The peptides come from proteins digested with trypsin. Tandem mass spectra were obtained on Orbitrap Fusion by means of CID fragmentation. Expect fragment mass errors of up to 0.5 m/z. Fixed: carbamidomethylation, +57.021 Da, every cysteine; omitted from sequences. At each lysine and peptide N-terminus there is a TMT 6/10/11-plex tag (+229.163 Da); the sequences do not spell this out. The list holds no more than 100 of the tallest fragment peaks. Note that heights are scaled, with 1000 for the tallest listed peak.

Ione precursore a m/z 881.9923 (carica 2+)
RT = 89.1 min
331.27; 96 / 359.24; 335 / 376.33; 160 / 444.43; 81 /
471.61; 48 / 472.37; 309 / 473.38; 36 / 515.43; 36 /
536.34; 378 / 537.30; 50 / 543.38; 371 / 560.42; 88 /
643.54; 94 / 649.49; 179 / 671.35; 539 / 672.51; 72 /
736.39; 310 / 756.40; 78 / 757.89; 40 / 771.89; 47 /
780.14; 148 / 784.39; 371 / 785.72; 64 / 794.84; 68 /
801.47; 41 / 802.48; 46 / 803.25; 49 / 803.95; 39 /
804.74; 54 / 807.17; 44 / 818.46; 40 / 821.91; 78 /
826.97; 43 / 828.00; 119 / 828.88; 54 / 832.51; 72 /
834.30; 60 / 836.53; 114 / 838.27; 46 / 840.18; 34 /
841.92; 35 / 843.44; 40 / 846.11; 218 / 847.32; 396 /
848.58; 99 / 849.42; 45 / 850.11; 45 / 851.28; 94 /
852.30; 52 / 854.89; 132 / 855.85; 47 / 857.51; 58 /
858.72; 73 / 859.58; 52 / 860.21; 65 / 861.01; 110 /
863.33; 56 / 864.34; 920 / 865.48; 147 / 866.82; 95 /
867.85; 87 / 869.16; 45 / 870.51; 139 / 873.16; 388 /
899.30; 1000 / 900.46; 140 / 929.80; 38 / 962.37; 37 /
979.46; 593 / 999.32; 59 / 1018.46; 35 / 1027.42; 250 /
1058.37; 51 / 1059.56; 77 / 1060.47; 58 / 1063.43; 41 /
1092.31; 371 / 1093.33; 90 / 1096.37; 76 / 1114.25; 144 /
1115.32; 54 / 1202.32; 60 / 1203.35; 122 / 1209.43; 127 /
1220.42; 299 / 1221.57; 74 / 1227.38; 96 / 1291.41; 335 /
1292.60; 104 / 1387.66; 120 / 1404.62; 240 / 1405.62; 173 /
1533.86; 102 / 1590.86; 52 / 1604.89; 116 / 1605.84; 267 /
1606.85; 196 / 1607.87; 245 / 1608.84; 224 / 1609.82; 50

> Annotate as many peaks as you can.
y1 +K (376.33), y2 +C (536.34), y3 +I (649.49), y4 +S (736.39), y5 +Q (864.34), y6 +D (979.46), y7 +L (1092.31), y8 +Q (1220.42), y9 +A (1291.41), y10 +L (1404.62), b1 +E (359.24), b2 +L (472.37), b3 +A (543.38), b4 +Q (671.35), b5 +L (784.39), b6 +D (899.30), b7 +Q (1027.42), b10 +SIC (1387.66), y6-NH3 (962.37), a1 (331.27), a2 (444.43), a3 (515.43), a5 (756.40), p-H2O^2 (873.16), b2 M+1 (473.38), y2 M+1 (537.30), b4 M+1 (672.51), y5 M+1 (865.48), b6 M+1 (900.46), y7 M+1 (1093.33), y8 M+1 (1221.57), y9 M+1 (1292.60), y10 M+1 (1405.62)

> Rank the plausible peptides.
ELAQLDQSICK
Match probability: 99%